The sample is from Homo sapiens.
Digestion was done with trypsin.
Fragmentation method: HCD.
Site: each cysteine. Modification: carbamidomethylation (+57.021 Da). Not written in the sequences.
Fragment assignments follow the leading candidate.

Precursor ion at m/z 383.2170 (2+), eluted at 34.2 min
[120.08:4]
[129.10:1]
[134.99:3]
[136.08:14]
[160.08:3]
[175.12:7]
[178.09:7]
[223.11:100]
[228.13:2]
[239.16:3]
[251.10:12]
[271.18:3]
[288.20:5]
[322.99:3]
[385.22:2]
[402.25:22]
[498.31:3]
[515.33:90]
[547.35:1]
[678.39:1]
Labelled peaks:
136.08: immonium Y
175.12: y1
223.11: a2
228.13: LN internal
251.10: b2
271.18: y2-17
288.20: y2
385.22: y3-17
402.25: y3
498.31: y4-17
515.33: y4
678.39: y5
Peptide call: SYLNIR
P(correct): 0.98
Modifications: none
Chemical formula: C34H56N10O10
Calculated monoisotopic mass: 764.4181 Da
Mass error: +1.8 ppm
Backbone bonds with an ion: 5 of 5
Precursor neutral mass: 764.419 Da
Order not fixed by the main ion series: none